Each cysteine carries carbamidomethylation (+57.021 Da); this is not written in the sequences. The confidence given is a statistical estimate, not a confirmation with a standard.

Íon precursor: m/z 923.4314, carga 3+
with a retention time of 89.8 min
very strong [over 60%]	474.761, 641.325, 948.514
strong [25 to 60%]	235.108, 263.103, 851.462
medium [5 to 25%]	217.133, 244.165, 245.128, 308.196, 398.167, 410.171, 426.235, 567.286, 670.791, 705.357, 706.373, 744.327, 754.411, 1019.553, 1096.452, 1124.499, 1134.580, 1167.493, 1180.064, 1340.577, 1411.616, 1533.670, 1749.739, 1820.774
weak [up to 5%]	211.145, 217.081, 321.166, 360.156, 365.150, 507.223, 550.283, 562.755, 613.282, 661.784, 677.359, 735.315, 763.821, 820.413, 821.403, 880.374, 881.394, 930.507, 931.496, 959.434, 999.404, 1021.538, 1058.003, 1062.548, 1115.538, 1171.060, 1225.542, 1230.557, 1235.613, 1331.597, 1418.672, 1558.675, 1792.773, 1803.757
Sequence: DFFPFPAHGVETSDSDAPPLPGNEPK (almost certain, 99%)
Precursor mass error: -1.5 ppm | Intensity explained: 74% | Backbone bonds with an ion: 13 of 25 | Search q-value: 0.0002 | Protein match: Alpha-2-macroglobulin (F7D13_12440, A0ABX6EKA6) | Residues: 420-445 | Residues the ladder does not order: D1-F2, P6-H8, G9-V10, E11-S15, P21-E24, P25-K26
Interpreted peaks: 211.15 int PL, 217.13 int FP-CO, 235.11 a2, 244.17 y2, 245.13 int FP, 263.10 b2, 308.20 int PPL, 321.17 y6(2+), 398.17 int PGNE, 410.17 b3, 426.24 y8(2+), 474.76 y9(2+), 507.22 b4, 641.33 y6, 754.41 y7, 851.46 y8, 930.51 y9-H2O, 931.50 y9-NH3, 948.51 y9, 959.43 b8, 1019.55 y10, 1058.00 y21(2+), 1115.54 b10, 1134.58 y11, 1171.06 y23-H2O(2+), 1180.06 y23(2+), 1749.74 b16, 1792.77 a17, 1820.77 b17

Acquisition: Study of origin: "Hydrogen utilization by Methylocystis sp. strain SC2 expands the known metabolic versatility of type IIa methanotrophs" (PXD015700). This one is from Methylocystis hydrogenophila. Experimental condition: strain: SC2; material: cells. Peptides were produced with trypsin as the protease. Tandem mass spectra were obtained on Q Exactive.